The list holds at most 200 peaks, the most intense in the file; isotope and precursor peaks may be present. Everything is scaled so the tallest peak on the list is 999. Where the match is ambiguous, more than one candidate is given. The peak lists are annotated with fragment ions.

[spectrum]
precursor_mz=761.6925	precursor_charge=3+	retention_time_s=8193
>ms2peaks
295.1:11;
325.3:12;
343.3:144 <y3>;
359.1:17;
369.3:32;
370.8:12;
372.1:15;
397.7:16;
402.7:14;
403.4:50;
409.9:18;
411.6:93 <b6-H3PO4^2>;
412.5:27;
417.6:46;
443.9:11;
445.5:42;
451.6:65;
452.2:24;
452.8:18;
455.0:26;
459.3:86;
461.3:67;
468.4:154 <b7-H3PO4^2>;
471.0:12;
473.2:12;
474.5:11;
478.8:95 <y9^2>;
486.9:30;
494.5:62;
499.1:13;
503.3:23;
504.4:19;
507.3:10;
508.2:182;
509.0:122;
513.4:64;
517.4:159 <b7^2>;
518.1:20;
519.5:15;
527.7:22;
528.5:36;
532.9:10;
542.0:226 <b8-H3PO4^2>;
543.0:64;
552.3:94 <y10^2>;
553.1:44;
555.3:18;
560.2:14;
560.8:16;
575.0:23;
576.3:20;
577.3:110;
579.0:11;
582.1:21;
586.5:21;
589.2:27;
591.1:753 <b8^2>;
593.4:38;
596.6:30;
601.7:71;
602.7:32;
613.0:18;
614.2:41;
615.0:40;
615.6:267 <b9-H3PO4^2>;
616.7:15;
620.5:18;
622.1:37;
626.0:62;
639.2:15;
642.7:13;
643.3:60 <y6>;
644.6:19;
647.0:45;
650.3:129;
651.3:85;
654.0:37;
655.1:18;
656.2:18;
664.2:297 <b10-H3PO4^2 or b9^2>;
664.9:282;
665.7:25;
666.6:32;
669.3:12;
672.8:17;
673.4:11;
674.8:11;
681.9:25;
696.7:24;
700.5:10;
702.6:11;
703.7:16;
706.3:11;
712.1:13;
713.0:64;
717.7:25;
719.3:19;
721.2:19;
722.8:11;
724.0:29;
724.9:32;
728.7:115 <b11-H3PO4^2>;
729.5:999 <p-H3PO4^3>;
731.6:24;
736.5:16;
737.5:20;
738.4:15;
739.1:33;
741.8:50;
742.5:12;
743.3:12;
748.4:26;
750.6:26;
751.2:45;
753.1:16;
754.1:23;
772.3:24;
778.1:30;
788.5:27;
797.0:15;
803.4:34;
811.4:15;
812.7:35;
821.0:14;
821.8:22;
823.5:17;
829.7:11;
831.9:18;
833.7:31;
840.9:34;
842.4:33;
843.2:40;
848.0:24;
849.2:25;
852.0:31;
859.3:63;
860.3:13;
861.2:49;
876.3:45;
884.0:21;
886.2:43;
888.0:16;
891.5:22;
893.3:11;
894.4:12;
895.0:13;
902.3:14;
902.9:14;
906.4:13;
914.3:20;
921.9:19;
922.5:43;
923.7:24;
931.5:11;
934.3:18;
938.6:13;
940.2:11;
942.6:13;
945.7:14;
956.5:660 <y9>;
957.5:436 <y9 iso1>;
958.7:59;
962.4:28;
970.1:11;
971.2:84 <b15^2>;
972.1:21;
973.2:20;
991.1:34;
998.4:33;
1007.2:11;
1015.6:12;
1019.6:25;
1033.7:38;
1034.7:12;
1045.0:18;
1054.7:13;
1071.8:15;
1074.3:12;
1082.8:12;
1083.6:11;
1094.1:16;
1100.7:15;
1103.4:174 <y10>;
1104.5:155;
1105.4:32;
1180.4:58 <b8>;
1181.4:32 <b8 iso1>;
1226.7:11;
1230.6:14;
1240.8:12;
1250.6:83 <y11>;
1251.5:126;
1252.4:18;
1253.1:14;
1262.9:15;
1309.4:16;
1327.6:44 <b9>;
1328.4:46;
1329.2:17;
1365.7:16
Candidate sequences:
1. [TMT6plex]-ALS[Phospho]HDSIFFPESGQDPAR [0.70]
2. [TMT6plex]-ALSHDS[Phospho]IFFPESGQDPAR [0.25]
Protein: Capping protein inhibiting regulator of actin like (Cracdl, E9Q3M9)
Measured neutral mass: 2282.056 Da

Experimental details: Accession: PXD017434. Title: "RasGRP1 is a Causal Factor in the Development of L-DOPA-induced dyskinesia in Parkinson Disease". The sample under study is from Mus musculus. Cleavage enzyme: trypsin. Instrument used: Orbitrap Fusion. Fragmentation used: CID. Fragments were measured at unit resolution, so match them within 0.5 m/z.